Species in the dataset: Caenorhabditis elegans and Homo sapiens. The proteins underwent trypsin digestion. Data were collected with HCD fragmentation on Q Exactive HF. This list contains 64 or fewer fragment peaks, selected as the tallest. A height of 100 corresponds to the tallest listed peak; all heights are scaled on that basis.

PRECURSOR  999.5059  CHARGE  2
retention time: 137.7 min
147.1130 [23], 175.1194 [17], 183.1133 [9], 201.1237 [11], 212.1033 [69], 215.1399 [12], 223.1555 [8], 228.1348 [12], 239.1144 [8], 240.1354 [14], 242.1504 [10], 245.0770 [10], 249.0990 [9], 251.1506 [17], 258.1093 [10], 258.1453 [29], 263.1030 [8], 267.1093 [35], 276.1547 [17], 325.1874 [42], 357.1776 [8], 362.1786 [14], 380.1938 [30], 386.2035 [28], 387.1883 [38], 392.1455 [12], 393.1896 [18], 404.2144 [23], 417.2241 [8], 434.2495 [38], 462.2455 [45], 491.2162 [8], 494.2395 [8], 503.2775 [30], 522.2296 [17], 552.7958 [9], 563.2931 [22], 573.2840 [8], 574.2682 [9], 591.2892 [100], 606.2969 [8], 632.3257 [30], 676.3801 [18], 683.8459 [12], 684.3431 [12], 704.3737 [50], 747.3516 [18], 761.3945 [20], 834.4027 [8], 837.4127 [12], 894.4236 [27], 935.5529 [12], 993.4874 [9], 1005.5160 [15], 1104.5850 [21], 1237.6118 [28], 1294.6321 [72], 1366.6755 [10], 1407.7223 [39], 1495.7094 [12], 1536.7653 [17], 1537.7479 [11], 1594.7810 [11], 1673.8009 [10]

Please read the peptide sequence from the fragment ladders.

The neutral mass is 1996.997 Da for the 2+ precursor at m/z 999.5059.

y ions read from the C-terminal end; the starting point is water plus a proton (19.018):
y1 147.1130: +128.0952 = K
y2 276.1547: +129.0417 = E
y3 404.2144: +128.0597 = Q
y4 503.2775: +99.0631 = V
y5 632.3257: +129.0482 = E
y6 747.3516: +115.0259 = D
y7 894.4236: +147.0720 = F
y8 993.4874: +99.0638 = V
y10 1237.6118: +244.1244 = a gap that could be F + P, or L/I + M
y11 1294.6321: +57.0203 = G
y12 1407.7223: +113.0902 = L/I
y13 1536.7653: +129.0430 = E
What remains between the final y ion and the whole peptide (MH+)? 461.24 = a gap, not read here

Beginning at a proton (1.007), read the b ions from the N-terminus:
b2 212.1033: +211.0960 = a gap that could be N + P
b3 325.1874: +113.0841 = L/I
b4 462.2455: +137.0581 = H
b5 591.2892: +129.0437 = E
b6 704.3737: +113.0845 = L/I
b7 761.3945: +57.0208 = G
b9 1005.5160: +244.1215 = a gap that could be F + P, or L/I + M
b10 1104.5850: +99.0690 = V
b12 1366.6755: +262.0905 = a gap that could be D + F, or M + M
b13 1495.7094: +129.0339 = E
b14 1594.7810: +99.0716 = V
From the end of the b ladder to the whole peptide (MH+, less water): 385.21 = a gap, not read here

From these steps alone: (211.0960 Da)LHELG(244.1215 Da)VFDEVQEK. L stands for leucine or isoleucine, which have the same mass.

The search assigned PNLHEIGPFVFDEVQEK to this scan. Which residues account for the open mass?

211.0960 Da is PN, whose residues add up to 211.096.
244.1215 Da is PF, whose residues add up to 244.121.
Peptide mass: 1996.989 Da (calculated).

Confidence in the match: 0.99
Labelled peaks:
y1: 147.1130
b2: 212.1033
int LH-28: 223.1555
int NL: 228.1348
int HE-28: 239.1144
int DE: 245.0770
int HE-18: 249.0990
int LH: 251.1506
int QE: 258.1093
y2-18: 258.1453
int FD: 263.1030
int HE: 267.1093
y2: 276.1547
b3: 325.1874
int EVQ: 357.1776
int LHE: 380.1938
y3-18: 386.2035
y3-17: 387.1883
int FDE: 392.1455
y3: 404.2144
a4: 434.2495
b4: 462.2455
int VFDE: 491.2162
int NLHE: 494.2395
y4: 503.2775
b10(2+): 552.7958
a5: 563.2931
b5-18: 573.2840
b5-17: 574.2682
b5: 591.2892
int PFVFD: 606.2969
y5: 632.3257
a6: 676.3801
b12(2+): 683.8459
b12(2+)+i: 684.3431
b6: 704.3737
y6: 747.3516
b7: 761.3945
y14(2+): 837.4127
y7: 894.4236
y8: 993.4874
b9: 1005.5160
b10: 1104.5850
y10: 1237.6118
y11: 1294.6321
b12: 1366.6755
y12: 1407.7223
b13: 1495.7094
y13: 1536.7653
b14: 1594.7810